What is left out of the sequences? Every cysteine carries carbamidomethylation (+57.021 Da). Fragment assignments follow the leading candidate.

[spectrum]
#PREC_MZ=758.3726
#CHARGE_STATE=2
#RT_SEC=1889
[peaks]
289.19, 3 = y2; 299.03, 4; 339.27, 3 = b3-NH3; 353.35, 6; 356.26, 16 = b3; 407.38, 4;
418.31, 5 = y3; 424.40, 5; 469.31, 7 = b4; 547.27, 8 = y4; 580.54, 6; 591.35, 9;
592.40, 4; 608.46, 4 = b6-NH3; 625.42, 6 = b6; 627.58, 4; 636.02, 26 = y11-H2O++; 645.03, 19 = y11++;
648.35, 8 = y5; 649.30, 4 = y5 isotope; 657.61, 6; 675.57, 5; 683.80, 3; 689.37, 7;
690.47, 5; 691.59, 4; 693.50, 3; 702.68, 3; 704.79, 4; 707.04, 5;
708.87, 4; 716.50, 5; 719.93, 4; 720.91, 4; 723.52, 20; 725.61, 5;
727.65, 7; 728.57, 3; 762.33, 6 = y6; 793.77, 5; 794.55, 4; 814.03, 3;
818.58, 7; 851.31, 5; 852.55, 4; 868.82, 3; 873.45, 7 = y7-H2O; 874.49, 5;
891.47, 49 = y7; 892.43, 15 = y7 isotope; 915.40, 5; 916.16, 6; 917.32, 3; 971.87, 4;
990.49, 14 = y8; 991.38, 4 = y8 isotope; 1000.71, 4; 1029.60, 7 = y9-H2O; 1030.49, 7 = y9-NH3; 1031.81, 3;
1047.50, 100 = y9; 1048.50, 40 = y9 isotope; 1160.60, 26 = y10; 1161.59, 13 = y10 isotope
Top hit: LNQIGVENTEENR, confident
Mods: none; Monoisotopic mass: 1514.7325 Da; Error: -1.2 ppm; Matched intensity: 66%; Bond coverage: 10 of 12; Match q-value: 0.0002

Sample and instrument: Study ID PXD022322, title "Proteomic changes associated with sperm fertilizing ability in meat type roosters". Organism of origin: Gallus gallus. Recorded for this sample: material: spermatozoa. Peptides were generated by digestion with trypsin. Instrument: LTQ Orbitrap Velos. Fragment m/z values are accurate only to about 0.5.